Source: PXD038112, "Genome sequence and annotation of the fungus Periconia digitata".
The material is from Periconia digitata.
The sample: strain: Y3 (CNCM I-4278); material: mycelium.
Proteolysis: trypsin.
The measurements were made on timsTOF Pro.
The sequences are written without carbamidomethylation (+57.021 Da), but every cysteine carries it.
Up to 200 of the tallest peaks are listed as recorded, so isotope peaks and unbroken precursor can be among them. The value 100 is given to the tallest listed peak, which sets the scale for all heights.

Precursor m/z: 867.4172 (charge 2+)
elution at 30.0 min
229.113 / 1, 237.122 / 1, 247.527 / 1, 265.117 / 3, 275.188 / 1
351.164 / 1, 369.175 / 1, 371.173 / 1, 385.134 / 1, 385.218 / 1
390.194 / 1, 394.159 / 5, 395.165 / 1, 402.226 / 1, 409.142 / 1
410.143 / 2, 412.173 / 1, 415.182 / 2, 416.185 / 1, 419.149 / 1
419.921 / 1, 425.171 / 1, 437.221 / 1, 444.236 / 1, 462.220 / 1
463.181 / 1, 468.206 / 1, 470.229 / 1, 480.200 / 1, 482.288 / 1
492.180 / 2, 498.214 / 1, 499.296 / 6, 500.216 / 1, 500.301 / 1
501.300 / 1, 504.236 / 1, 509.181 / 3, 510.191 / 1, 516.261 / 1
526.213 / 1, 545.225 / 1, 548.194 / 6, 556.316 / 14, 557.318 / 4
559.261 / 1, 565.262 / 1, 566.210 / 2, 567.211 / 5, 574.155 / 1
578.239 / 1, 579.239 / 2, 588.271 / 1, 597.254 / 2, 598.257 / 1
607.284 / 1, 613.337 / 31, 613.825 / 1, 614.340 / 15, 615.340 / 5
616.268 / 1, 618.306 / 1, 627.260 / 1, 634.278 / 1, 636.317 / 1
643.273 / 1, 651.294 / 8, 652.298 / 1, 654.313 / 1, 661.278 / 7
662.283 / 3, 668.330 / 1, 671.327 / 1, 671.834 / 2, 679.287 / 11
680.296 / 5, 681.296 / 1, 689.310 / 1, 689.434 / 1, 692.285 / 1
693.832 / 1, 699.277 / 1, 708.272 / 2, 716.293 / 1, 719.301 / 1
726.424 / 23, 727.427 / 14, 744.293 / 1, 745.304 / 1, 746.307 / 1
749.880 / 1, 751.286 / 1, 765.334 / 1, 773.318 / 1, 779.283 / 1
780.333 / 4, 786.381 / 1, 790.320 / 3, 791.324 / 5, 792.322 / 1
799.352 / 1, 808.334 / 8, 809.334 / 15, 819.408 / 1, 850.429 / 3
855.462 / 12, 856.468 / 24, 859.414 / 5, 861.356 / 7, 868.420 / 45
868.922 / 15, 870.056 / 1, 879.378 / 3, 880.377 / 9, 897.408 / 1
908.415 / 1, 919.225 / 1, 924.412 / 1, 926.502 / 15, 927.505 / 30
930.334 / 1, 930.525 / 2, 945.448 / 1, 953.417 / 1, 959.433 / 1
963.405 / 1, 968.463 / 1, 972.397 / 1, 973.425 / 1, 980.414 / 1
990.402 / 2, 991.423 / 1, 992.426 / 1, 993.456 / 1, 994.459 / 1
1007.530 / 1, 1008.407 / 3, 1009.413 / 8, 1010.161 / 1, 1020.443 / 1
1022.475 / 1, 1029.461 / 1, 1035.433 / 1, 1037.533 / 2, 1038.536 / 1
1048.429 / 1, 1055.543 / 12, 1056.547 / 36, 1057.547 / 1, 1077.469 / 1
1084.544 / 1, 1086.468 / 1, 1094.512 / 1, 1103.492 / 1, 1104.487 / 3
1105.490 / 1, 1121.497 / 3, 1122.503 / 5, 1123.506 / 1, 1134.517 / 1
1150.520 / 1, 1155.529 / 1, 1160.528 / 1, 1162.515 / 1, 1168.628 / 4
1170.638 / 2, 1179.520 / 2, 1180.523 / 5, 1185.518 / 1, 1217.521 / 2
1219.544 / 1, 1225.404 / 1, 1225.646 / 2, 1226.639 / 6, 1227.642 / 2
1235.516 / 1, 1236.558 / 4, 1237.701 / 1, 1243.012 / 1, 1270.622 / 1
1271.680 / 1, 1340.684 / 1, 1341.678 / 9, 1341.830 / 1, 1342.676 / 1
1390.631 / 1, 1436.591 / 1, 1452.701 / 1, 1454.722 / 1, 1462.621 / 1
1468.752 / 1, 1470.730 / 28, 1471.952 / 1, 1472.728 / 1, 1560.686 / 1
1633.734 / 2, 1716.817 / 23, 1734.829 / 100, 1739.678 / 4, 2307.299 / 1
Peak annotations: 237.122 a2, 265.117 b2, 385.218 y4-17, 394.159 b3, 395.165 b3+i, 415.182 internal EDGL, 416.185 internal EDGL+i, 499.296 y5, 500.301 y5+i, 501.300 y5+2i, 509.181 b4, 548.194 b5-18, 556.316 y6, 557.318 y6+i, 566.210 b5, 613.337 y7, 614.340 y7+i, 615.340 y7+2i, 651.294 a6, 652.298 a6+i, 661.278 b6-18, 662.283 b6-18+i, 679.287 b6, 680.296 b6+i, 681.296 b6+2i, 726.424 y8, 727.427 y8+i, 780.333 a7, 790.320 b7-18, 808.334 b7, 855.462 y9, 861.356 b8-18, 879.378 b8, 926.502 y10, 980.414 a9, 990.402 b9-18, 1008.407 b9, 1037.533 y11-18, 1038.536 y11-18+i, 1055.543 y11, 1103.492 b10-18, 1121.497 b10, 1168.628 y12, 1217.521 b12-18, 1225.646 y13, 1340.684 y14, 1452.701 y15-17
Best match: TYEDGLEAELGGPGAVR
How sure: secure, 99%
Calculated mass: 1732.8268 Da; Mass error: -4.0 ppm; Intensity explained: 34%; Backbone bonds with an ion: 11 of 16; Protein match: Uncharacterized protein (PDIGIT_LOCUS12589, A0A9W4UNX7); Species: Periconia digitata; Precursor neutral mass: 1732.820 Da; Order not shown by the fragments: T1-Y2, P13-R17